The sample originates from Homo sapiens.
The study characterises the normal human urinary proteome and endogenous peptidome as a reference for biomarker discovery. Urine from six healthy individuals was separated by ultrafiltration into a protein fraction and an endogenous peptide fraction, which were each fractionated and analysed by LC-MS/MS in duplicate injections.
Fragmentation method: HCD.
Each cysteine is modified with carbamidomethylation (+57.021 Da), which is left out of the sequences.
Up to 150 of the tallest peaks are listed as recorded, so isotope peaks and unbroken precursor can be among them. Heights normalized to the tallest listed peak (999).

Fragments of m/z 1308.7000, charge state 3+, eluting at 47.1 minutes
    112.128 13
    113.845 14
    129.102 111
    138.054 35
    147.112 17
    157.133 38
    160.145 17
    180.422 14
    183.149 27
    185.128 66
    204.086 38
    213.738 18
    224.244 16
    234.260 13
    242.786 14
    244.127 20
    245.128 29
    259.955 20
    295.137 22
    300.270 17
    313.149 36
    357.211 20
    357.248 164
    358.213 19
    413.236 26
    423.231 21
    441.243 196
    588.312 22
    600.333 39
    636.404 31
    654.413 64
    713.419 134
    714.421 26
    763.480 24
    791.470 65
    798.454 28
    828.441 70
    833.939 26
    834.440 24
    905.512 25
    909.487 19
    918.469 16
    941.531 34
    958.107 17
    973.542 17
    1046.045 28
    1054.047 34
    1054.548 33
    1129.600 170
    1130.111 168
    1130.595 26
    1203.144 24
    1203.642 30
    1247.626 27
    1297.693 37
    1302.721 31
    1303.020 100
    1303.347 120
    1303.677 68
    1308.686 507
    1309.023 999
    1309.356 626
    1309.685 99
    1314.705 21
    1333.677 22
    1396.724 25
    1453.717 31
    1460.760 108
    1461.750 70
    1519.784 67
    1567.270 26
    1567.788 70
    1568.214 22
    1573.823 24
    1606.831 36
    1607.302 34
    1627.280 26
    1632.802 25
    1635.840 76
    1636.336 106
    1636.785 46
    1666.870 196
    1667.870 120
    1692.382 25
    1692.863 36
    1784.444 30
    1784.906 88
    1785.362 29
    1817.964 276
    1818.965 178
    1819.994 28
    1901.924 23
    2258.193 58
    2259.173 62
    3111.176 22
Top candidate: AILDKLHNLNSNWFPAGSKPFIYQEVIDLGGEPIK
Estimated probability: 0.99
Runners-up: none
PTMs: none
Elemental formula: C183H279N45O51
Theoretical neutral mass: 3923.0622 Da
Bonds covered: 21 of 34
Measured neutral mass: 3923.078 Da
Order not shown by the fragments: A1-I2, L3-D4, S11-W13, P15-S18, P20-F21, Q24-V26, G30-E32, P33-I34
Ions assigned: 129.102 -> y1-H2O; 147.112 -> y1; 157.133 -> a2; 185.128 -> b2; 244.127 -> int. DK; 245.128 -> int. FP; 313.149 -> int. PAGS; 357.211 -> y7 2+; 357.248 -> y3; 358.213 -> int. PFI; 413.236 -> b4; 441.243 -> int. PAGSK; 600.333 -> y6; 636.404 -> b6-H2O; 654.413 -> b6; 713.419 -> y7; 714.421 -> y7 isotope; 763.480 -> a7; 791.470 -> b7; 828.441 -> y8; 833.939 -> b14 2+; 834.440 -> b14 2+ isotope; 905.512 -> b8; 909.487 -> y16 2+; 941.531 -> y9; 973.542 -> y17 2+; 1054.047 -> b19 2+; 1054.548 -> b19 2+ isotope; 1129.600 -> y21 2+; 1130.111 -> y21 2+ isotope; 1203.144 -> y22 2+; 1203.642 -> y22 2+ isotope; 1297.693 -> y12; 1303.020 -> prec-NH3 3+; 1303.347 -> prec-NH3 3+ isotope; 1303.677 -> prec-NH3 3+ 2nd isotope; 1308.686 -> prec 3+; 1309.023 -> prec 3+ isotope; 1309.356 -> prec 3+ 2nd isotope; 1309.685 -> prec 3+ 3rd isotope; 1396.724 -> y25 2+; 1453.717 -> y26 2+; 1460.760 -> y13; 1519.784 -> b13; 1567.270 -> y28 2+; 1573.823 -> y14; 1627.280 -> y29-NH3 2+; 1635.840 -> y29 2+; 1636.336 -> y29 2+ isotope; 1666.870 -> b14; 1667.870 -> b14 isotope; 1692.382 -> y30 2+; 1784.444 -> b32 2+; 1817.964 -> y16; 1818.965 -> y16 isotope; 2258.193 -> y21